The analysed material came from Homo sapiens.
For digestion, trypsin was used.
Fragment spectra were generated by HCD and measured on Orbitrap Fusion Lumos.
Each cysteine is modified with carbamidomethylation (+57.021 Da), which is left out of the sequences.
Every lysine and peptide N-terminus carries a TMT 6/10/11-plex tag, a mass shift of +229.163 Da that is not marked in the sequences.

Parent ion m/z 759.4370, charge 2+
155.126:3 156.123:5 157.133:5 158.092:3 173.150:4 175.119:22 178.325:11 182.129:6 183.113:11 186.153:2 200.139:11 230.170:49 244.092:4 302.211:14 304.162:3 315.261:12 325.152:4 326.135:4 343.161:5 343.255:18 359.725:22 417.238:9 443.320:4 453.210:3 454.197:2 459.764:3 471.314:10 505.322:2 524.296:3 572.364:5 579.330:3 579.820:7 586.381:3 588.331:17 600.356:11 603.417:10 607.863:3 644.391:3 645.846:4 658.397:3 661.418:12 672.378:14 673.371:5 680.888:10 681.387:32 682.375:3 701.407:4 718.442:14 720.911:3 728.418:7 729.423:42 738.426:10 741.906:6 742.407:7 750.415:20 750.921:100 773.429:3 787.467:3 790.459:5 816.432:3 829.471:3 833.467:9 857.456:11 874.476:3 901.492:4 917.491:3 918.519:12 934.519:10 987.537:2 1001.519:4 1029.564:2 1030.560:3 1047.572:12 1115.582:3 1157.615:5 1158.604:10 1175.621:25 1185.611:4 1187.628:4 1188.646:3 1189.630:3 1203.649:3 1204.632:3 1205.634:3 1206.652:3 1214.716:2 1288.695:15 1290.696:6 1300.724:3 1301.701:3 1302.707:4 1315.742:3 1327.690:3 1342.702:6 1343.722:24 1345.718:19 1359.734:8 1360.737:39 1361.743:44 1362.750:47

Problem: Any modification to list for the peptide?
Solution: No reportable modification.

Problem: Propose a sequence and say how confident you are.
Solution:
1) LQEQEKER	99%

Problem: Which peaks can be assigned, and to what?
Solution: 158.092 y1-NH3; 175.119 y1; 230.170 intact tag; 304.162 y2; 315.261 a1; 343.255 b1; 443.320 a2; 459.764 y5 2+; 471.314 b2; 572.364 a3; 600.356 b3; 607.863 b6 2+; 644.391 y3-NH3; 661.418 y3; 672.378 b7 2+; 728.418 b4; 750.921 parent-NH3 2+; 773.429 y4-NH3; 790.459 y4; 857.456 b5; 901.492 y5-NH3; 918.519 y5; 1029.564 y6-H2O; 1030.560 y6-H2O iso1; 1047.572 y6; 1157.615 y7-H2O; 1158.604 y7-NH3; 1175.621 y7; 1214.716 b6

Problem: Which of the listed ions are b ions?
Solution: b1, b2, b3, b4, b5, b6 and b7.

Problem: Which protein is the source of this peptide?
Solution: Hepatocyte growth factor-regulated tyrosine kinase substrate (HGS, O14964), residues 536 to 543.

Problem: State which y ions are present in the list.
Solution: y1, y2, y3, y4, y5, y6 and y7.